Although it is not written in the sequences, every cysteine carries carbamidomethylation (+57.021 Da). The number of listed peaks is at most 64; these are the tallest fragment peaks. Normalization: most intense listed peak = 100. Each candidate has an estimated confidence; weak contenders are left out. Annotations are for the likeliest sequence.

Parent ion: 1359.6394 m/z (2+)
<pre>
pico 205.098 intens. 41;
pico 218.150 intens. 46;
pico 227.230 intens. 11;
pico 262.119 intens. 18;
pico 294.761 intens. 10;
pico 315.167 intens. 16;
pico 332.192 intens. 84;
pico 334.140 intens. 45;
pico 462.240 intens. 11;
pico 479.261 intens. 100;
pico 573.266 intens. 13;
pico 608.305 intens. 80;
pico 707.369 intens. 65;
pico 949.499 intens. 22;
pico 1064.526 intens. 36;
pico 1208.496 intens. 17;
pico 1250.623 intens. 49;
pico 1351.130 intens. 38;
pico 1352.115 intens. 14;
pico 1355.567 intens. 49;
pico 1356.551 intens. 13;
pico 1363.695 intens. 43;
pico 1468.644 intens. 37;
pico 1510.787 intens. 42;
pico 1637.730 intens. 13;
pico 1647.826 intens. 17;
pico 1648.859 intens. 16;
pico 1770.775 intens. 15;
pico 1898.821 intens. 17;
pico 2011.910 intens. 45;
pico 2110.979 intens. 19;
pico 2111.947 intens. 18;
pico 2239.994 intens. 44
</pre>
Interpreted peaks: 479.261 -> y4, 332.192 -> y3, 608.305 -> y5, 707.369 -> y6, 1355.567 -> b12, 1250.623 -> y11, 218.150 -> y2, 2011.910 -> b18, 334.140 -> b3, 2239.994 -> b20, 1363.695 -> y12, 1510.787 -> y13, 205.098 -> b2, 1351.130 -> precursor-NH3^2, 1468.644 -> b13, 1064.526 -> y9, 949.499 -> y8, 2110.979 -> b19, 262.119 -> FN internal, 1208.496 -> b11, 1647.826 -> y14, 1898.821 -> b17, 315.167 -> y3-NH3, 1637.730 -> b15-NH3, 462.240 -> y4-NH3
Ranked matches:
1) GFEYNSGTNTHFLSVDEIVEFNAK, 99%
PTMs: none; Calculated monoisotopic mass: 2717.2609 Da; Share of listed intensity explained: 90%; Backbone bonds with an ion: 14 of 23; Protein's organism: Paracoccus denitrificans

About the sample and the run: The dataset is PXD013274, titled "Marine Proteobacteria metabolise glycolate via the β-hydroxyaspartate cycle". The sample under study is from Paracoccus denitrificans PD1222. Conditions of this sample: strain: PD1222; material: cells; time: mid-exponential phase; extract: SDS lysate, tryptic peptides (SP3). Peptides were generated by digestion with trypsin. Instrument: Q Exactive.